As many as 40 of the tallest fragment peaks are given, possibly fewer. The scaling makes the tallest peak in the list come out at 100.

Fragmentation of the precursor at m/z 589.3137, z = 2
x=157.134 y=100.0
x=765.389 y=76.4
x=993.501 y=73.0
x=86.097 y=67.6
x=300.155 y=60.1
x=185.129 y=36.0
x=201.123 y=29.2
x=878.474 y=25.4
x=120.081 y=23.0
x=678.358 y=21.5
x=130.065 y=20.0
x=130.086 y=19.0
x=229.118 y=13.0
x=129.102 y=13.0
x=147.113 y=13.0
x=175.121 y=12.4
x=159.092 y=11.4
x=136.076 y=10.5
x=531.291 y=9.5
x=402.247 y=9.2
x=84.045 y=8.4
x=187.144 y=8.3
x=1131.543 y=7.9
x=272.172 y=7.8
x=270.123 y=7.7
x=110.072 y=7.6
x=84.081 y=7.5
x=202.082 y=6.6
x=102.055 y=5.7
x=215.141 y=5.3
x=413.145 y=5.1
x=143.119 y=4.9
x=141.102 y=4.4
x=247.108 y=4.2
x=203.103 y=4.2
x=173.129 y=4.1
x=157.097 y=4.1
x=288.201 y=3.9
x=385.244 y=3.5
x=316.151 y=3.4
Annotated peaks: [(175.121, "y1 +R"), (288.201, "y2 +I"), (402.247, "y3 +N"), (531.291, "y4 +E"), (678.358, "y5 +F"), (765.389, "y6 +S"), (878.474, "y7 +I"), (993.501, "y8 +D"), (185.129, "b2 +AI"), (300.155, "b3 +D"), (157.134, "a2"), (173.129, "int(IS-CO)"), (201.123, "int(IS)"), (229.118, "int(ID)"), (316.151, "int(DIS)"), (84.045, "imm. E-H2O"), (86.097, "imm. L/I"), (102.055, "imm. E"), (120.081, "imm. F")]
ID: AIDISFENIR, probability 0.99
PTMs: none; Molecular formula: C52H84N14O17; Calculated mass: 1176.6139 Da; Matched intensity: 77%; Cleavages seen: 8 of 9; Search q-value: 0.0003

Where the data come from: Sample organism: Verticillium dahliae JR2. Conditions of this sample: strain: JR2; material: mycelium; medium: simulated xylem medium; time: 2 days; extract: GFP pull-down eluate. The protein sample was treated with trypsin for digestion. Instrument = Q Exactive HF. The peak lists were processed by MaxQuant, which moves fragments of known charge to their 1+ m/z.